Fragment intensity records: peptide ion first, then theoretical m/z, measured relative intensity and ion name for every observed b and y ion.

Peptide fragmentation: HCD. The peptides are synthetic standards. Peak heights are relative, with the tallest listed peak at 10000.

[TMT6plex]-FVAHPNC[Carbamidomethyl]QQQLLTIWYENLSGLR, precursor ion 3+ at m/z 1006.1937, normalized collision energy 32
<peaks>
1) 175.1190 1801 y1
2) 342.7052 400 b4++
3) 377.2386 700 b1
4) 432.2565 1300 y4
5) 448.2530 1500 b6++
6) 476.3070 1100 b2
7) 528.2683 1200 b7++
8) 545.3406 500 y5
9) 547.3442 3701 b3
10) 592.2976 2300 b8++
11) 659.3835 1300 y6
12) 684.4031 7700 b4
13) 720.3562 10000 b10++
14) 776.8983 5601 b11++
15) 788.4261 1700 y7
16) 789.4379 800 y13++
17) 833.4402 2600 b12++
18) 883.9641 1200 b13++
19) 895.4988 600 b6
20) 940.5062 600 b14++
21) 951.4894 3000 y8
22) 1137.5687 5801 y9
23) 1250.6528 2100 y10
24) 1351.7004 2700 y11
25) 1464.7845 1600 y12
</peaks>

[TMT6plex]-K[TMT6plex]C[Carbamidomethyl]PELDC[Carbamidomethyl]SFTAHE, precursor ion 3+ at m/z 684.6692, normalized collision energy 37
<peaks>
1) 148.0604 800 y1
2) 285.1194 8101 y2
3) 294.2177 700 b1++
4) 356.1565 1300 y3
5) 374.2330 1700 b2++
6) 422.7594 200 b3++
7) 457.2041 500 y4
8) 487.2807 4299 b4++
9) 543.8228 2000 b5++
10) 587.4281 1600 b1
11) 601.3362 10000 b6++
12) 681.3515 4500 b7++
13) 724.8676 6499 b8++
14) 747.4587 600 b2
15) 798.4017 2000 b9++
16) 848.9256 1100 b10++
17) 884.4442 500 b11++
18) 973.5541 500 b4
19) 1201.6652 500 b6
</peaks>

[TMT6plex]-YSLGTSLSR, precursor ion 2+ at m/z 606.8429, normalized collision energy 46
<peaks>
1) 175.1190 10000 y1
2) 262.1510 1300 y2
3) 375.2350 800 y3
4) 393.2336 4099 b1
5) 462.2671 1801 y4
6) 480.2656 6299 b2
7) 563.3148 500 y5
8) 593.3496 3101 b3
9) 620.3362 1100 y6
10) 650.3711 4299 b4
11) 733.4203 2200 y7
12) 751.4188 2800 b5
13) 820.4523 3000 y8
14) 838.4508 1600 b6
</peaks>

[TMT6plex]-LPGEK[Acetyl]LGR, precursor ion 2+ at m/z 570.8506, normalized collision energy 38
<peaks>
1) 175.1190 900 y1
2) 232.1404 200 y2
3) 343.2543 4600 b1
4) 345.2245 200 y3
5) 398.7419 500 b5++
6) 399.7271 1000 y7++
7) 455.2840 100 b6++
8) 497.3285 200 b3
9) 515.3300 900 y4
10) 626.3711 600 b4
11) 644.3726 100 y5
12) 701.3940 500 y6
13) 796.4766 1100 b5
14) 798.4468 10000 y7
15) 909.5607 500 b6
16) 966.5822 500 b7
</peaks>

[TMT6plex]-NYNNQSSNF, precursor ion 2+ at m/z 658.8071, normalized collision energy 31
<peaks>
1) 166.0863 2000 y1
2) 280.1292 2200 y2
3) 344.2131 3301 b1
4) 507.2765 4700 b2
5) 621.3194 7598 b3
6) 735.3623 8198 b4
7) 863.4209 10000 b5
8) 950.4529 5801 b6
9) 1037.4850 3401 b7
10) 1151.5278 1300 b8
</peaks>

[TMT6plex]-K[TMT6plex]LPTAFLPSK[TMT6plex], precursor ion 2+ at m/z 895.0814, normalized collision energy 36
<peaks>
1) 376.2757 2708 y1
2) 463.3078 417 y2
3) 485.3285 625 b5++
4) 558.8627 1666 b6++
5) 560.3605 10000 y3
6) 587.4281 7500 b1
7) 615.4047 1250 b7++
8) 673.4446 1875 y4
9) 700.5121 5000 b2
10) 820.5130 1042 y5
11) 891.5501 833 y6
12) 898.6126 833 b4
13) 969.6497 1459 b5
14) 992.5978 417 y7
15) 1089.6505 4375 y8
16) 1116.7181 3333 b6
17) 1202.7346 1666 y9
18) 1229.8022 4167 b7
19) 1413.8870 208 b9
</peaks>